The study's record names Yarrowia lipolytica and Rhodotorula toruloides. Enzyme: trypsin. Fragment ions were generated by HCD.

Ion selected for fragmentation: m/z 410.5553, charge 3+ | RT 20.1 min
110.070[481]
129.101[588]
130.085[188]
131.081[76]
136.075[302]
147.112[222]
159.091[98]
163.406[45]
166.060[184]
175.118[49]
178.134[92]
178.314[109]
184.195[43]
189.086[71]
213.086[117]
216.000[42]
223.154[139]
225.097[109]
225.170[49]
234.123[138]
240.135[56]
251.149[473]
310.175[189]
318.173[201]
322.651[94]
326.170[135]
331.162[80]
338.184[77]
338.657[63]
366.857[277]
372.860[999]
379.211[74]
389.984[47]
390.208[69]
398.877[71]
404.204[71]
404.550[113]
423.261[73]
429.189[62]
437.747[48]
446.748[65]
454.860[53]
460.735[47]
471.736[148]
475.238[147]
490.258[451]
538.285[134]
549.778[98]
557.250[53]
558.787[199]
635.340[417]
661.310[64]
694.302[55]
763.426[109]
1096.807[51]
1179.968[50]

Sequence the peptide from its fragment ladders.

The precursor sits at m/z 410.5553 with charge 3+, so the neutral mass is 1228.644 Da.

Stepping through the y ions from the C-terminus, beginning from water plus a proton (19.018):
y1 147.112: +128.094 = K
y2 310.175: +163.063 = Y
y3 423.261: +113.086 = L/I
y4 538.285: +115.024 = D
y5 635.340: +97.055 = P
y6 763.426: +128.086 = K
Gap from the last y ion to MH+: 466.23 = a stretch that the mass alone does not identify

From a start of one proton (1.007), the b ions read from the N-terminal end:
b2 251.149: +250.142 = possibly H + L/I (order not shown)
b3 338.184: +87.035 = S

Joining the ladders at b 338.184 and y 763.426: 129.05 = E

That gives [250.142 Da]SEKPDLYK; these steps do not settle the rest. Mass does not tell L from I, so L stands for either.

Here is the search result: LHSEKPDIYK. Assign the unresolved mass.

Gap 250.142 -> LH (250.143)
The whole peptide comes to 1228.645 Da, against 1228.644 measured.

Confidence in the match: 99%
Labelled peaks: 372.860 (y9^3), 129.101 (y1-18), 110.070 (H immonium), 251.149 (b2), 490.258 (y8^2), 635.340 (y5), 136.075 (Y immonium), 147.112 (y1), 318.173 (y5^2), 558.787 (y9^2), 310.175 (y2), 130.085 (y1-17), 223.154 (a2), 326.170 (PDI internal), 538.285 (y4), 213.086 (PD internal), 404.550 (p-18^3), 225.097 (HS internal), 763.426 (y6), 549.778 (y9-18^2), 338.184 (b3), 423.261 (y3), 404.204 (b7^2), 446.748 (y7^2)